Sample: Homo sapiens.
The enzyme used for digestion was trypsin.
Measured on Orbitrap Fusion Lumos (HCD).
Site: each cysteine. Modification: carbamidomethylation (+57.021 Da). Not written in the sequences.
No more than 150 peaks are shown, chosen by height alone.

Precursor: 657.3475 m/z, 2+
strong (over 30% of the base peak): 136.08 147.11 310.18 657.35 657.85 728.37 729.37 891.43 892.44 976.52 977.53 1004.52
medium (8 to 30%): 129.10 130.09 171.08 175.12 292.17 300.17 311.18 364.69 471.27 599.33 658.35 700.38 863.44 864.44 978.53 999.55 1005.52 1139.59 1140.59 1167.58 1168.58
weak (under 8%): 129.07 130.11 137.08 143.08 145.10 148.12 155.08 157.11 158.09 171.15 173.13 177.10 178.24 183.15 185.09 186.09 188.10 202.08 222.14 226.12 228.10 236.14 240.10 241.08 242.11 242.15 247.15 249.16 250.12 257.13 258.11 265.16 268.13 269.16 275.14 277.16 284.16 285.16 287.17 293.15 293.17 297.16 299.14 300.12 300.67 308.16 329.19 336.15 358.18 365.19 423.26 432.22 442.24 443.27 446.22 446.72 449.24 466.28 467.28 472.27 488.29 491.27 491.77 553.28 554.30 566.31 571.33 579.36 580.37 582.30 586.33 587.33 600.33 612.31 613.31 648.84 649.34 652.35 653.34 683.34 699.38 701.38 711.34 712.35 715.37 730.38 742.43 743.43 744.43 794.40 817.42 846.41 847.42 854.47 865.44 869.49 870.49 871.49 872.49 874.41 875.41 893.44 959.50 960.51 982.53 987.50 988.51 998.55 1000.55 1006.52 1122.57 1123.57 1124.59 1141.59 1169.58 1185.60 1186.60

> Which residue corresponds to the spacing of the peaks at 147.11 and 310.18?
The difference is 163.07, which corresponds to tyrosine (Y), residue mass 163.06.

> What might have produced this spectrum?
{"RGGSIQQ[Deamidated]YIYK": "99%"}

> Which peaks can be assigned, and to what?
  129.10 y1-H2O
  130.09 y1-NH3
  130.11 y1-H2O isotope
  136.08 Y immonium
  137.08 Y immonium isotope
  147.11 y1
  148.12 y1 isotope
  202.08 internal GGS
  236.14 b5++
  242.15 internal IQ
  249.16 internal YI-CO
  258.11 internal QQ[Deamidated]
  277.16 internal YI
  292.17 y2-H2O
  293.15 y2-NH3
  293.17 y2-H2O isotope
  300.17 b6++
  300.67 b6++ isotope
  310.18 y2
  311.18 y2 isotope
  358.18 b4
  364.69 b7++
  365.19 b7++ isotope
  423.26 y3
  443.27 a5
  446.22 b8++
  446.72 b8++ isotope
  471.27 b5
  472.27 b5 isotope
  571.33 a6
  582.30 b6-NH3
  586.33 y4
  587.33 y4 isotope
  599.33 b6
  600.33 b6 isotope
  648.84 p-NH3++
  649.34 p-NH3++ isotope
  657.35 p++
  657.85 p++ isotope
  658.35 p++ 2nd isotope
  700.38 a7
  701.38 a7 isotope
  711.34 b7-NH3
  712.35 b7-NH3 isotope
  715.37 y5
  728.37 b7
  729.37 b7 isotope
  730.38 b7 2nd isotope
  863.44 a8
  864.44 a8 isotope
  865.44 a8 2nd isotope
  874.41 b8-NH3
  875.41 b8-NH3 isotope
  891.43 b8
  892.44 b8 isotope
  893.44 b8 2nd isotope
  976.52 a9
  977.53 a9 isotope
  978.53 a9 2nd isotope
  987.50 b9-NH3
  988.51 b9-NH3 isotope
  1004.52 b9
  1005.52 b9 isotope
  1006.52 b9 2nd isotope
  1139.59 a10
  1140.59 a10 isotope
  1141.59 a10 2nd isotope
  1167.58 b10
  1168.58 b10 isotope
  1169.58 b10 2nd isotope

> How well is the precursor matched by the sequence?
Taking 657.3461 as the calculated m/z, the error equals +2.2 ppm.

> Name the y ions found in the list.
y1, y2, y3, y4 and y5.